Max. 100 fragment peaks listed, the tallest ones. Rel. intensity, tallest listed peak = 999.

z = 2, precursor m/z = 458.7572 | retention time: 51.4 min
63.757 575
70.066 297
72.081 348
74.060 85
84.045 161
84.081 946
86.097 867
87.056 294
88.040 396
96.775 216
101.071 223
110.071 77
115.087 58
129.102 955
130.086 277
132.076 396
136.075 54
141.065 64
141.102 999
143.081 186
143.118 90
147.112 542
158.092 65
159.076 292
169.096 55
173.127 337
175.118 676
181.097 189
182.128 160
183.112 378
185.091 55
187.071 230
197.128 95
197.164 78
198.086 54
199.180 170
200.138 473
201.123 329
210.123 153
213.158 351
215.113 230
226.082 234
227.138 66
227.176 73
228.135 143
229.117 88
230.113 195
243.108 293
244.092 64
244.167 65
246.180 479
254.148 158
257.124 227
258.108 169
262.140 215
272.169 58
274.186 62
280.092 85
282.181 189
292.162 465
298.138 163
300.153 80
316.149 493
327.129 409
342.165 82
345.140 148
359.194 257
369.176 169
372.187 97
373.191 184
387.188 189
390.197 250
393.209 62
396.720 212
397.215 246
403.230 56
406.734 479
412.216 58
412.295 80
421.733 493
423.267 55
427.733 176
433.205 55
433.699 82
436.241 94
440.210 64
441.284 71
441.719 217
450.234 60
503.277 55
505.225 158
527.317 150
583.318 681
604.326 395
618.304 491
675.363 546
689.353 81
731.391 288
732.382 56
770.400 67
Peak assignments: 147.112 y1, 262.140 y2, 390.197 y3, 505.225 y4, 618.304 y5, 731.391 y6, 412.295 b3, 527.317 b4, 770.400 b6, 129.102 y1-H2O, 130.086 y1-NH3, 372.187 y3-H2O, 282.181 b2-NH3, 84.045 Q-NH3 immonium, 84.081 K-NH3 immonium, 86.097 L/I immonium, 88.040 D immonium, 101.071 Q immonium
ID: K[Carbamidomethyl]LIDQDK (possible) or [Carbamidomethyl]-KLIDQDK (unlikely)
The site of the modification is ambiguous.
Precursor neutral mass: 915.500 Da

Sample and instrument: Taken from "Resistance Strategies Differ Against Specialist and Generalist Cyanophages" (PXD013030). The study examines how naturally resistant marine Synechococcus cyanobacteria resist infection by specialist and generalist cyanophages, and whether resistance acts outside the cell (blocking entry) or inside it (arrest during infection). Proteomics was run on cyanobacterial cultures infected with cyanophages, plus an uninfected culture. Experimental condition: organism: Synechococcus; treatment: cyanophage infection. Digestion protease: trypsin. Mass spectrometer Q Exactive, fragmentation HCD.